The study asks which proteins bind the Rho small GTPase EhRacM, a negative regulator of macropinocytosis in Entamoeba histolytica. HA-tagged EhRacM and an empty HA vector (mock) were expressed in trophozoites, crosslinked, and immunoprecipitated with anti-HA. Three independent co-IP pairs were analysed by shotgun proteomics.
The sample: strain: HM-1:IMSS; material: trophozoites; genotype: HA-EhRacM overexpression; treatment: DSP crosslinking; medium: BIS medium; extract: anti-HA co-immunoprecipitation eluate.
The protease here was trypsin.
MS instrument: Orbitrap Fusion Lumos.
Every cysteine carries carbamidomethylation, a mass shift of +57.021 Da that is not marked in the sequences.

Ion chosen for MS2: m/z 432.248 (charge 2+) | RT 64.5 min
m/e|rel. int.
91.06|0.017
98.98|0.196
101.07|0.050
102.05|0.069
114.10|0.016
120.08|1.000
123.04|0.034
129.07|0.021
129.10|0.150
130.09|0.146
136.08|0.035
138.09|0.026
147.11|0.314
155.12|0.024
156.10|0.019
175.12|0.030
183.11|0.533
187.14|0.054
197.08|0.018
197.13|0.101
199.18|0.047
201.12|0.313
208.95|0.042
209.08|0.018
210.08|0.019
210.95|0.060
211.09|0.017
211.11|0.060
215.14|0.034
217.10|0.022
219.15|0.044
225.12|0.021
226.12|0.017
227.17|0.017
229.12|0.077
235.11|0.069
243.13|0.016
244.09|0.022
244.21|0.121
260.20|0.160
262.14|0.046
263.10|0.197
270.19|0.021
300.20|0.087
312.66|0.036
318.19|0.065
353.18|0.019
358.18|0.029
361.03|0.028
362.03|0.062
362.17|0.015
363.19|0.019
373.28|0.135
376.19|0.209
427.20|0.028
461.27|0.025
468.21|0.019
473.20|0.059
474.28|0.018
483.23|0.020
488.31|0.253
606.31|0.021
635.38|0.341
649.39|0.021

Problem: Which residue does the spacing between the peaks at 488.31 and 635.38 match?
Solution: Peak-to-peak difference 147.07; matches phenylalanine (F), residue mass 147.07.

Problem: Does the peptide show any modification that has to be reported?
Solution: Nope.

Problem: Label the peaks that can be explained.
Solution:
mz,ion
147.11,y1+
260.20,y2+
373.28,y3+
488.31,y4+
635.38,y5+
318.19,y5++
229.12,b2+
376.19,b3+
129.10,y1-H2O+
130.09,y1-NH3+
211.11,b2-H2O+
358.18,b3-H2O+
473.20,b4-H2O+
102.05,a1+
201.12,a2+
199.18,LI-CO internal
227.17,LI internal
235.11,FD-CO internal
263.10,FD internal
362.17,VFD internal
120.08,imm(F)

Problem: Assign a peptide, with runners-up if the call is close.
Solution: {"EVFDLIK": "fairly high"}

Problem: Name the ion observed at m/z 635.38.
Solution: That's y5+ at m/z 635.38, in other words the last 5 residues (FDLIK), charge 1+.

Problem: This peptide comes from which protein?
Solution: MMS19 nucleotide excision repair protein (EHI_129310, C4M9W4), residues 170 to 176; number of other genes with the same peptide: 2.

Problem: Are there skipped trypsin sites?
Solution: Count: 0.